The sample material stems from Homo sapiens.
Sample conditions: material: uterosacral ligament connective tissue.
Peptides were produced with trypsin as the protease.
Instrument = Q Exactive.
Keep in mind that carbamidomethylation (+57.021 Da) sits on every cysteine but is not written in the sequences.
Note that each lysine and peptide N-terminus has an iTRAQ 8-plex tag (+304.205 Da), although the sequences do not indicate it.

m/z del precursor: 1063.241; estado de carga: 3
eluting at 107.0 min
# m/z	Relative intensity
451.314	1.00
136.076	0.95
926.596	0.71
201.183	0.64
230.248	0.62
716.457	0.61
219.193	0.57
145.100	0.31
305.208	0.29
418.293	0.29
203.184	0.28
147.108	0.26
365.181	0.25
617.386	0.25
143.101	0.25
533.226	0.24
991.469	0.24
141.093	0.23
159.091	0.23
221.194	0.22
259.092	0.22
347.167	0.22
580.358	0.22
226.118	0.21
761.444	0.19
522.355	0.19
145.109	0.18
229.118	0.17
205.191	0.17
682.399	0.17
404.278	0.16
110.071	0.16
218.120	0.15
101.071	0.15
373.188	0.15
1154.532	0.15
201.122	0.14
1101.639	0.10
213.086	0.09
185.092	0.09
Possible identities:
1) AQLVPLPPSTYVEFTVSGTDCVAK (0.60)
Observed mass: 3186.701 Da
Annotated peaks: imm(Q) 101.071, imm(Y) 136.076, intact tag 305.208, y1 451.314, y2 522.355, b3 617.386, b4 716.457, b6 926.596